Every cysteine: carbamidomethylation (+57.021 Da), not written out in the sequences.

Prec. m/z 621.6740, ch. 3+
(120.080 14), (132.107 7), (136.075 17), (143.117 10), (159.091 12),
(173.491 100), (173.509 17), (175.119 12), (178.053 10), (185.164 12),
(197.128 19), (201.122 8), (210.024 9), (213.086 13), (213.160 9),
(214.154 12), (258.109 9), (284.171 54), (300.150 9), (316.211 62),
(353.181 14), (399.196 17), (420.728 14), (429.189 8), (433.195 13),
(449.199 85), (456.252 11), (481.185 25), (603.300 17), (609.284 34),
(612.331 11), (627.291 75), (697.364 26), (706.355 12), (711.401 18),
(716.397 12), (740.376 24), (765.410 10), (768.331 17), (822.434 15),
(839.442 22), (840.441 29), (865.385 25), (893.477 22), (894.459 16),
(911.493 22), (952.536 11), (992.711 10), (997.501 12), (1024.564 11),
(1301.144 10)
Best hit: QIQELVEAIVLPMN[+0.9840]HK, 50%; alternatively another sequence or form, 50%
Ion assignments:
(120.080 14) (n/a), (132.107 7) (n/a), (136.075 17) (n/a), (143.117 10) (n/a), (159.091 12) (n/a),
(173.491 100) (n/a), (173.509 17) (n/a), (175.119 12) (n/a), (178.053 10) (n/a), (185.164 12) (n/a),
(197.128 19) (n/a), (201.122 8) (n/a), (210.024 9) (n/a), (213.086 13) (n/a), (213.160 9) (n/a),
(214.154 12) (a2), (258.109 9) (n/a), (284.171 54) (y2), (300.150 9) (n/a), (316.211 62) (n/a),
(353.181 14) (b3-NH3), (399.196 17) (y3), (420.728 14) (n/a), (429.189 8) (n/a), (433.195 13) (n/a),
(449.199 85) (n/a), (456.252 11) (n/a), (481.185 25) (PMN[+0.9840]H internal), (603.300 17) (n/a), (609.284 34) (n/a),
(612.331 11) (b5), (627.291 75) (y5), (697.364 26) (n/a), (706.355 12) (n/a), (711.401 18) (b6),
(716.397 12) (n/a), (740.376 24) (y6), (765.410 10) (n/a), (768.331 17) (n/a), (822.434 15) (b7-H2O),
(839.442 22) (y7), (840.441 29) (b7), (865.385 25) (n/a), (893.477 22) (b8-H2O), (894.459 16) (b8-NH3),
(911.493 22) (b8), (952.536 11) (y8), (992.711 10) (n/a), (997.501 12) (n/a), (1024.564 11) (b9),
(1301.144 10) (n/a)

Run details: The biological source of the sample is Mus musculus. The digesting enzyme was trypsin. The fragmentation method was HCD, and the measurements were made on Orbitrap Fusion Lumos.